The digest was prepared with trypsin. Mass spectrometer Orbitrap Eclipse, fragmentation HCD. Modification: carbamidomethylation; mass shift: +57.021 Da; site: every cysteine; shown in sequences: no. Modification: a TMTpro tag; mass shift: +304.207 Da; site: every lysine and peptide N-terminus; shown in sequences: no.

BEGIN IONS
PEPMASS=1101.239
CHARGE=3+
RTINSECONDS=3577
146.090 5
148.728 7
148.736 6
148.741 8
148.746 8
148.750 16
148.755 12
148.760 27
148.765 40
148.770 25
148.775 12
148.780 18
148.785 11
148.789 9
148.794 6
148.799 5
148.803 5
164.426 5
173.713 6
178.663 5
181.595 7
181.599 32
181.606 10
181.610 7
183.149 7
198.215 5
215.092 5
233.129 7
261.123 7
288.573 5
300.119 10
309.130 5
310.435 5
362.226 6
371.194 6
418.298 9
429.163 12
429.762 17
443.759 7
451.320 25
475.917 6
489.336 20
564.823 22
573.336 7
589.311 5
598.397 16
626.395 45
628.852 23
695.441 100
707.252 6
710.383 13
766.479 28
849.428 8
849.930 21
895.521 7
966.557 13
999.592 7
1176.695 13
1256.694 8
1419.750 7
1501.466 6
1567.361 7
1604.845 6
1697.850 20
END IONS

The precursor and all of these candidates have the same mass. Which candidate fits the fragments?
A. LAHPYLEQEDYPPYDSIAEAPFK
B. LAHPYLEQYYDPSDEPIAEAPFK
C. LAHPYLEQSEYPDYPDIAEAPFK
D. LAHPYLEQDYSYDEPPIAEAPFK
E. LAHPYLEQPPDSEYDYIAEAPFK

Which one? B, LAHPYLEQYYDPSDEPIAEAPFK. Matched b and y ions per candidate: 15 for A, 20 for B, 15 for C, 16 for D and 15 for E.

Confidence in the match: firm, 99%
Ions assigned:
int PY-CO: 233.129
int PY: 261.123
int DPS: 300.119
b(4) 2+: 362.226
int LEQ: 371.194
b(1): 418.298
int PSDE: 429.163
b(5) 2+: 443.759
y(1): 451.320
b(2): 489.336
b(7) 2+: 564.823
b(3): 626.395
b(8) 2+: 628.852
y(3): 695.441
b(9) 2+: 710.383
y(4): 766.479
b(11) 2+: 849.428
y(5): 895.521
y(6): 966.557
b(6): 999.592
y(8): 1176.695
b(8): 1256.694
b(9): 1419.750
y(12): 1604.845
b(11): 1697.850